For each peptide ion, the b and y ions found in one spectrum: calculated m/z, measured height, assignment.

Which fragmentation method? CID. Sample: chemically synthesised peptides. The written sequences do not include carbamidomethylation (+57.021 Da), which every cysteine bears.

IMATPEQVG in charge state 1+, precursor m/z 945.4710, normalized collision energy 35
[303.17:1] <y3>
[417.22:1] <b4>
[529.26:100] <y5>
[630.31:22] <y6>
[643.31:5] <b6>
[701.35:11] <y7>
[771.37:22] <b7>
[832.39:1] <y8>
[870.44:99] <b8>

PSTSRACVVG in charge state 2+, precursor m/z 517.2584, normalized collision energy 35
[175.11:5] <y2>
[185.09:2] <b2>
[274.18:1] <y3>
[331.18:2] <y6^2>
[380.67:21] <b7^2>
[430.21:100] <b8^2>
[434.21:5] <y4>
[479.74:91] <b9^2>
[505.24:1] <y5>
[529.27:5] <b5>
[600.31:5] <b6>
[661.35:1] <y6>
[748.38:4] <y7>
[760.34:8] <b7>
[849.42:9] <y8>
[859.41:31] <b8>
[936.46:5] <y9>

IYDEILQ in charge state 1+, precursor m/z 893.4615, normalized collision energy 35
[373.24:1] <y3>
[392.18:4] <b3>
[521.22:23] <b4>
[617.31:6] <y5>
[634.31:70] <b5>
[747.39:100] <b6>
[780.38:4] <y6>

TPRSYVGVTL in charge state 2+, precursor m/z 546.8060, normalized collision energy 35
[233.15:51] <y2>
[332.22:2] <y3>
[355.21:2] <b3>
[389.24:4] <y4>
[430.73:16] <b8^2>
[481.26:56] <b9^2>
[488.31:4] <y5>
[496.28:1] <y9^2>
[605.30:4] <b5>
[704.37:15] <b6>
[738.40:1] <y7>
[761.39:7] <b7>
[860.46:100] <b8>
[961.51:6] <b9>

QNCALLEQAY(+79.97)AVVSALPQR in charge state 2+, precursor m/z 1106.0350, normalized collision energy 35
[400.23:75] <y3>
[513.31:33] <y4>
[584.35:21] <y5>
[587.26:3] <b5>
[592.30:1] <y10^2>
[671.38:100] <y6>
[700.34:4] <b6>
[756.37:4] <y13^2>
[770.45:47] <y7>
[829.39:9] <b7>
[869.52:17] <y8>
[904.97:2] <y16^2>
[940.56:25] <y9>
[957.45:11] <b8>
[984.98:4] <y17^2>
[1028.48:7] <b9>
[1042.01:8] <y18^2>
[1183.59:20] <y10>
[1254.62:50] <y11>
[1271.51:7] <b10>
[1342.55:6] <b11>
[1382.68:12] <y12>
[1441.62:15] <b12>
[1511.73:24] <y13>
[1540.69:28] <b13>
[1624.81:21] <y14>
[1627.72:3] <b14>
[1698.76:10] <b15>
[1737.89:5] <y15>
[1808.93:3] <y16>
[1811.84:32] <b16>
[1968.96:1] <y17>

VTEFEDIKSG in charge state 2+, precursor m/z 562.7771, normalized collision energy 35
[163.07:8] <y2>
[201.12:27] <b2>
[291.17:54] <y3>
[330.17:11] <b3>
[398.20:2] <y7^2>
[404.25:25] <y4>
[462.72:23] <y8^2>
[477.23:20] <b4>
[481.75:15] <b8^2>
[513.24:18] <y9^2>
[519.28:34] <y5>
[525.26:25] <b9^2>
[606.28:13] <b5>
[648.32:42] <y6>
[721.30:21] <b6>
[795.39:74] <y7>
[834.39:70] <b7>
[924.43:100] <y8>
[962.48:37] <b8>
[1025.48:16] <y9>

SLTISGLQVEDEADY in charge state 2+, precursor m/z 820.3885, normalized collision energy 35
[297.11:16] <y2>
[302.17:13] <b3>
[368.15:10] <y3>
[415.26:16] <b4>
[497.19:13] <y4>
[502.29:10] <b5>
[559.31:10] <b6>
[612.21:39] <y5>
[672.39:77] <b7>
[741.26:58] <y6>
[800.45:52] <b8>
[840.33:61] <y7>
[899.52:48] <b9>
[968.38:90] <y8>
[1028.56:55] <b10>
[1081.47:13] <y9>
[1138.49:29] <y10>
[1143.59:23] <b11>
[1225.52:100] <y11>
[1272.63:16] <b12>
[1338.61:10] <y12>
[1343.67:29] <b13>
[1458.70:42] <b14>

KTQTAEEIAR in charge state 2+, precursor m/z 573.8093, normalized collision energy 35
[175.12:1] <y1>
[230.15:7] <b2>
[246.16:5] <y2>
[330.17:5] <b6^2>
[358.21:10] <b3>
[359.24:17] <y3>
[394.69:2] <b7^2>
[395.21:7] <y7^2>
[451.23:29] <b8^2>
[459.26:9] <b4>
[488.28:96] <y4>
[509.76:24] <y9^2>
[530.29:17] <b5>
[617.33:13] <y5>
[659.34:16] <b6>
[688.36:44] <y6>
[788.38:10] <b7>
[789.41:59] <y7>
[901.46:9] <b8>
[917.47:50] <y8>
[972.50:20] <b9>
[1018.52:100] <y9>

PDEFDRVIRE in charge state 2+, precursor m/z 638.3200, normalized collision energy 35
[213.09:1] <b2>
[304.16:2] <y2>
[336.71:12] <y5^2>
[342.13:2] <b3>
[417.25:2] <y3>
[467.76:17] <y7^2>
[486.74:1] <b8^2>
[489.20:2] <b4>
[516.31:5] <y4>
[532.28:100] <y8^2>
[564.79:16] <b9^2>
[589.79:3] <y9^2>
[604.22:10] <b5>
[672.42:8] <y5>
[760.33:3] <b6>
[859.39:2] <b7>
[934.51:2] <y7>
[972.48:4] <b8>
[1128.58:3] <b9>

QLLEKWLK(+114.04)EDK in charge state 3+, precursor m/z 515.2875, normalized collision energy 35
[242.15:2] <b2>
[262.14:8] <y2>
[317.16:6] <y4^2>
[355.23:2] <b3>
[373.71:17] <y5^2>
[391.18:13] <y3>
[399.73:6] <b6^2>
[456.27:5] <b7^2>
[466.75:17] <y6^2>
[484.28:4] <b4>
[530.79:1] <y7^2>
[577.34:11] <b8^2>
[595.31:9] <y8^2>
[612.37:21] <b5>
[633.32:100] <y4>
[641.86:6] <b9^2>
[651.86:3] <y9^2>
[699.37:19] <b10^2>
[708.40:10] <y10^2>
[746.40:13] <y5>
[798.45:17] <b6>
[911.53:5] <b7>
[932.48:3] <y6>

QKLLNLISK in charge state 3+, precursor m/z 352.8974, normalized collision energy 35
[129.08:2] <b2^2>
[230.66:2] <y4^2>
[234.14:7] <y2>
[299.19:1] <b5^2>
[344.22:5] <y6^2>
[347.23:100] <y3>
[460.31:4] <y4>
[464.81:2] <y8^2>
[574.36:1] <y5>

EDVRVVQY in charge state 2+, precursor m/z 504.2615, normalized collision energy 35
[182.08:78] <y1>
[245.08:5] <b2>
[310.14:86] <y2>
[344.15:3] <b3>
[349.70:3] <b6^2>
[409.21:16] <y3>
[413.72:97] <b7^2>
[599.31:14] <b5>
[664.38:12] <y5>
[698.38:84] <b6>
[763.45:7] <y6>
[826.44:100] <b7>